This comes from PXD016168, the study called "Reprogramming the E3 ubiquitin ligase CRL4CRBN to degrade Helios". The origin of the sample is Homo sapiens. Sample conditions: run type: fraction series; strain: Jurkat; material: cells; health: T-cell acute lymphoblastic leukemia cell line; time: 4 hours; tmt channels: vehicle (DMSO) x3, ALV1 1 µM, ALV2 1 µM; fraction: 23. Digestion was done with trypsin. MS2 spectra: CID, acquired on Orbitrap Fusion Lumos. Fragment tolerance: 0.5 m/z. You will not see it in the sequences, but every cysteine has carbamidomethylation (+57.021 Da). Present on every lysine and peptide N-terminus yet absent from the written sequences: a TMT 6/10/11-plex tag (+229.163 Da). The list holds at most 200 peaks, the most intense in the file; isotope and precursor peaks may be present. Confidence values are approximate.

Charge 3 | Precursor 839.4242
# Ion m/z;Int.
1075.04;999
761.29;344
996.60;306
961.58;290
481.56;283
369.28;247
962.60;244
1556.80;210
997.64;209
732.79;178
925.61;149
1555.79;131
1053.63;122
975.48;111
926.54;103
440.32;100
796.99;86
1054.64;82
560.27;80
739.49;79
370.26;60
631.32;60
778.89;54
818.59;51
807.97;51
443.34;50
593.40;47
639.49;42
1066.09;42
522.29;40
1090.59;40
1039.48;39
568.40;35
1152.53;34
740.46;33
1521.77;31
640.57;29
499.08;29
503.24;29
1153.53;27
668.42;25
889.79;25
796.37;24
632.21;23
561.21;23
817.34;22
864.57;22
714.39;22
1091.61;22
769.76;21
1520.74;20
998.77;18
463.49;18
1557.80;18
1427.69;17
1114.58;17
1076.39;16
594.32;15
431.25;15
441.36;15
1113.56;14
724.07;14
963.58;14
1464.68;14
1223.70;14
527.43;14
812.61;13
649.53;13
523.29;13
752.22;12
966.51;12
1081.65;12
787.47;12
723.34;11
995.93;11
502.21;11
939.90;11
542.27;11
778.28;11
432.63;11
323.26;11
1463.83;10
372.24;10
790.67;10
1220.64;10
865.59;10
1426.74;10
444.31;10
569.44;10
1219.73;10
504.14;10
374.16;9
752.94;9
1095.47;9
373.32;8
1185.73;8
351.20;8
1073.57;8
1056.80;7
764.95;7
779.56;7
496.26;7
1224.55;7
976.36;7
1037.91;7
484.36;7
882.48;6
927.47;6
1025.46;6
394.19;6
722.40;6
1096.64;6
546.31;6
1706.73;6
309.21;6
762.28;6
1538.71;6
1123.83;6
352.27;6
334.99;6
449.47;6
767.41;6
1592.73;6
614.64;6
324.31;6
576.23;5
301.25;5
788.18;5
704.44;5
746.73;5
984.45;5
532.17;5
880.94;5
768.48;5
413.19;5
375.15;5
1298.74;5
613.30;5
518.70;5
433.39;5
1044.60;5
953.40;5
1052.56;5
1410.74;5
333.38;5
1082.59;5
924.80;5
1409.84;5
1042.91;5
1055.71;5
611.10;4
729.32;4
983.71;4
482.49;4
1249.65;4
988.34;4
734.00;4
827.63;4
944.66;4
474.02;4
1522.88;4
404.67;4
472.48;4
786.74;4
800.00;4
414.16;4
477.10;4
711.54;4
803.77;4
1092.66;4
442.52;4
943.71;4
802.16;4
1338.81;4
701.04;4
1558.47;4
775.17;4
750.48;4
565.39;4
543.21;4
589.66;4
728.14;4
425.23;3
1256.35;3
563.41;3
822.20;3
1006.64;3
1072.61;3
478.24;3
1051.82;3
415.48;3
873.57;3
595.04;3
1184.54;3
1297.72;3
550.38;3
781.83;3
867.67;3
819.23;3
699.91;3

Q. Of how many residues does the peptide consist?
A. Peptide length = 22 residues.

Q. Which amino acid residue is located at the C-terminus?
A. R (arginine).

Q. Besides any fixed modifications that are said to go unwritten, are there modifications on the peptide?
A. Yes, modified as follows: oxidation on M11.

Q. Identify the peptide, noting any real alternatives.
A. AAAPQAWAGPM[+15.9949]EEPPQAQAPPR
ID confidence: 99%
Other possibilities: none found

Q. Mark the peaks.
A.
ion	m/z
y3	369.28
y4	440.32
y5	568.40
y6	639.49
y8	864.57
y9	961.58
y9++	481.56
y10	1090.59
y13++	732.79
y14	1520.74
y14++	761.29
y15++	796.37
b3	443.34
b5	668.42
b6	739.49
b7	925.61
b8	996.60
b9	1053.63
b13	1555.79
b4-H2O	522.29
y3 iso1	370.26
y4 iso1	441.36
b3 iso1	444.31
b4-H2O iso1	523.29
y5 iso1	569.44
b6 iso1	740.46
y8 iso1	865.59
b7 iso1	926.54
b8 iso1	997.64
b9 iso1	1054.64
y10 iso1	1091.61